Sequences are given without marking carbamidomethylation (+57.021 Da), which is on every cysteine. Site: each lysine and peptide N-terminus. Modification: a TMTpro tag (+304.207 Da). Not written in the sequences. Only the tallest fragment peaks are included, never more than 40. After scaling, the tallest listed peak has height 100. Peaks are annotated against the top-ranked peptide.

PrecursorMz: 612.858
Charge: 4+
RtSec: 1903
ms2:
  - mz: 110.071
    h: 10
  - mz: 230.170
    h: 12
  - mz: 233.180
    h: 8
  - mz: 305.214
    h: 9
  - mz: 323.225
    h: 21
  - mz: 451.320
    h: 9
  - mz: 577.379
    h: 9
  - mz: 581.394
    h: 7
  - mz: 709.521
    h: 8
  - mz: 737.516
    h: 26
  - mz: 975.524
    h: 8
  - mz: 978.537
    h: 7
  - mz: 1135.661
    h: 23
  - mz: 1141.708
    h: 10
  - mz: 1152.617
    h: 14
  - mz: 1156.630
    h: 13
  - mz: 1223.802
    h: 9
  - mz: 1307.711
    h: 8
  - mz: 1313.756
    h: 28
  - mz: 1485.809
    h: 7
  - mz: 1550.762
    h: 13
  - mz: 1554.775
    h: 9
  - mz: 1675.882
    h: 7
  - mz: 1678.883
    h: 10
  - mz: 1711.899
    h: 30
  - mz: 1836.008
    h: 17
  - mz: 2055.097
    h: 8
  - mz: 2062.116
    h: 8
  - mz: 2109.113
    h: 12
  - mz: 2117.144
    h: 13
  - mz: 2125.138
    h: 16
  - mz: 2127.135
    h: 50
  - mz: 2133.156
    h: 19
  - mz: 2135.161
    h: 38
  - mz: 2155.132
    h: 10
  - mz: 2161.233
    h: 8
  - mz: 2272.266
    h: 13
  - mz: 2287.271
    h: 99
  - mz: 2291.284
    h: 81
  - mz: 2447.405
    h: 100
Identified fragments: 451.32 [y1]; 1141.71 [y4]; 1313.76 [y6]; 1485.81 [y8]; 1711.90 [y10]; 737.52 [b1]; 1135.66 [b5]; 1307.71 [b7]; 709.52 [a1]; 305.21 [tag ion]
First choice: KPEGDGDKEEK
Reliability: confident, 99%
Mods: only the fixed ones | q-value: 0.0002

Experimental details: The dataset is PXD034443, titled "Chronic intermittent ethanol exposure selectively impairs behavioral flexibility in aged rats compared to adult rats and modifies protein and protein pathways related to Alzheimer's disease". This sample is of Rattus norvegicus origin. Recorded for this sample: material: hippocampus; time: aged (70 weeks old at start); tmt mix: ethanol gavage and water gavage rats; fraction: 1. The proteins underwent trypsin digestion. Acquired on Q Exactive HF.